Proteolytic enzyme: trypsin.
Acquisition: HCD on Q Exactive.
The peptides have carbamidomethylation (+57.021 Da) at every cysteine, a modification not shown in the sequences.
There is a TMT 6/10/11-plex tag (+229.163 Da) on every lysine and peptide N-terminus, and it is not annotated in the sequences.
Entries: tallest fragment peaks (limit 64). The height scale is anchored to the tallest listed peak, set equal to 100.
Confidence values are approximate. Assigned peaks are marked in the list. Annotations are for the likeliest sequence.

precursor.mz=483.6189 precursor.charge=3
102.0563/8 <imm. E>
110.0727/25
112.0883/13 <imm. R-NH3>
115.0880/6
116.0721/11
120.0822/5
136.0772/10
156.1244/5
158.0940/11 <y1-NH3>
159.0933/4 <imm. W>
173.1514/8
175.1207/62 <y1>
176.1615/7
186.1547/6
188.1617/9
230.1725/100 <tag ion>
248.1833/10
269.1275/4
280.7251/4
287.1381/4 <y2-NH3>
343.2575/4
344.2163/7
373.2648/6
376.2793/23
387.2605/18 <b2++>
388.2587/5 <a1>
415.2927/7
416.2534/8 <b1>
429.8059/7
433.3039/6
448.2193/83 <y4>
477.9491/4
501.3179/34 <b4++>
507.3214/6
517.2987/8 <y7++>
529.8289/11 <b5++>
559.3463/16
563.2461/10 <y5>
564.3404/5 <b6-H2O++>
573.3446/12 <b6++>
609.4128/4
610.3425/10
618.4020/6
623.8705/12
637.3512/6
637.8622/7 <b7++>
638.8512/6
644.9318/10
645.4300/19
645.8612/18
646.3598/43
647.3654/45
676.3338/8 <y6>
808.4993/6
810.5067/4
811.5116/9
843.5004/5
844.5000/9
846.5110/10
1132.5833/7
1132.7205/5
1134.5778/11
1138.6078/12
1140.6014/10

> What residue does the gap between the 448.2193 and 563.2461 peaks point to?
The difference is 115.0268, which corresponds to aspartate (D), residue mass 115.0269.

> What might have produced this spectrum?
#1 WKIDGSER (confidence 0.99)